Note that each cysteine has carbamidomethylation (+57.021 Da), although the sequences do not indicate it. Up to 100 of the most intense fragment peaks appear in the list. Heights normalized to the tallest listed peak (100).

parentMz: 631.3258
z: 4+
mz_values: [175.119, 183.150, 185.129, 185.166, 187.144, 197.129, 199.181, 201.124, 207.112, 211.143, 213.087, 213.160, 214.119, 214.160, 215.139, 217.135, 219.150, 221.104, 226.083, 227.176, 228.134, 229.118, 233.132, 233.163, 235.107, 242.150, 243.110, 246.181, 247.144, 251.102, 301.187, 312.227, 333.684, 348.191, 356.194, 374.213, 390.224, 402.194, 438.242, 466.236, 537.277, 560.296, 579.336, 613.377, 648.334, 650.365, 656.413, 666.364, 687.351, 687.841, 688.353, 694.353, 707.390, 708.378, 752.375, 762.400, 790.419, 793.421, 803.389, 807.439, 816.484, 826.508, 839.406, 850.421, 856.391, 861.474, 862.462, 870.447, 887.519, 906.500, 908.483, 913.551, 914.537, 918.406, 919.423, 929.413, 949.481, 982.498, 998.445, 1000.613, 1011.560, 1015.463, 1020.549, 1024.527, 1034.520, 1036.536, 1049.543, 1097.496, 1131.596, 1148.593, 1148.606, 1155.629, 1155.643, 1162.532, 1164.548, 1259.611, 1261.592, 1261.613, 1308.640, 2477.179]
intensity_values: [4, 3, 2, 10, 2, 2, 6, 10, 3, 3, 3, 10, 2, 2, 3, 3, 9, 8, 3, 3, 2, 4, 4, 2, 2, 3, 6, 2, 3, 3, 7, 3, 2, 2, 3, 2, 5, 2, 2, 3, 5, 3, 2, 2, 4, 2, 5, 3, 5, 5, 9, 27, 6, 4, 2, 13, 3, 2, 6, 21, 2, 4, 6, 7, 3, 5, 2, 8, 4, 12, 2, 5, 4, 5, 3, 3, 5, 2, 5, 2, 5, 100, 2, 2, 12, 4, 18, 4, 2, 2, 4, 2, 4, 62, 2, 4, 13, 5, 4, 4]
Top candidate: IDTHNIIVNQLVFPDNERPCK (prob. 99%)
PTMs: only the fixed ones; Bond coverage: 12 of 20; Protein's organism: Danio rerio; Order taken from the database: I1-D2, T3-I6, N16-E17, R18-K21
Ion assignments:
- y4, 560.296
- y6, 803.389
- y6 2+, 402.194
- y7, 918.406
- y8, 1015.463
- y9, 1162.532
- y10, 1261.592
- y11 2+, 687.841
- b2, 229.118
- b6, 694.353
- b7, 807.439
- b8, 906.500
- b9, 1020.549
- b10, 1148.606
- y8-NH3, 998.445
- b7-NH3, 790.419
- b16-H2O 2+, 908.483
- a2, 201.124
- int(IV-CO), 185.166
- int(II-CO), 199.181
- int(PD), 213.087
- int(IV), 213.160
- int(VN), 214.119
- int(VF-CO), 219.150
- int(II), 227.176
- int(NI), 228.134
- int(QL), 242.150
- int(NQ), 243.110
- int(VF), 247.144
- int(NQL), 356.194

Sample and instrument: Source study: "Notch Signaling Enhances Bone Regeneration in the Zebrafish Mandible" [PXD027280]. The analysed material came from Danio rerio. Recorded for this sample: material: regenerating mandible tissue. Proteins were subjected to digestion with trypsin. The mass spectrometer was Q Exactive HF. The peak lists were processed by MaxQuant, which moves fragments of known charge to their 1+ m/z.